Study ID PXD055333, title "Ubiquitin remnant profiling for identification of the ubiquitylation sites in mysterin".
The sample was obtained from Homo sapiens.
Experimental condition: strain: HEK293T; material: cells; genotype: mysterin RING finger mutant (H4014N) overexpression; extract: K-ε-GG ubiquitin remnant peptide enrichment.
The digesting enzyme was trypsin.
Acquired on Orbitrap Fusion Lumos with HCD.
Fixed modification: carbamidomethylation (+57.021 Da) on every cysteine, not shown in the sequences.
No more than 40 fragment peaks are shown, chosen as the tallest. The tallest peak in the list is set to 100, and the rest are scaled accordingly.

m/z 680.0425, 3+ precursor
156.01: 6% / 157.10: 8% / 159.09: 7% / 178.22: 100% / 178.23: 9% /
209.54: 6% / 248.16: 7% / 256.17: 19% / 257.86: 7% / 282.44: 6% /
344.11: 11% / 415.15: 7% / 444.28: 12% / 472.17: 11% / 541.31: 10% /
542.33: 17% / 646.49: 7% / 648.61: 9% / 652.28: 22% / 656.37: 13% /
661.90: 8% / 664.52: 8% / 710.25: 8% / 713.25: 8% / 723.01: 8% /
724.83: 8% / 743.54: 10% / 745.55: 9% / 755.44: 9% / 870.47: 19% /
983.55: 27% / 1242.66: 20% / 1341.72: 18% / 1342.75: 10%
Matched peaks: 157.10 b2 | 256.17 b3 | 542.33 y5 | 656.37 y6 | 755.44 y7 | 870.47 y8 | 983.55 y9 | 1242.66 y11 | 1341.72 y12
Sequence: GVVAAGK(+114.04)VCVLDVNPQAVK
Match confidence: very high
Modifications: a diglycine remnant of ubiquitin on K7 | Elemental formula: C88H152N26O27S | Calculated monoisotopic mass: 2037.1041 Da | Mass error: +0.8 ppm | Bonds covered: 9 of 18 | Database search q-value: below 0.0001 | Protein: MAGUK p55 subfamily member 2 (MPP2, Q14168) | Residues: 460-478 | Residues whose order the peaks leave open: G1-V2, A4-K7, C9-V10, P15-K19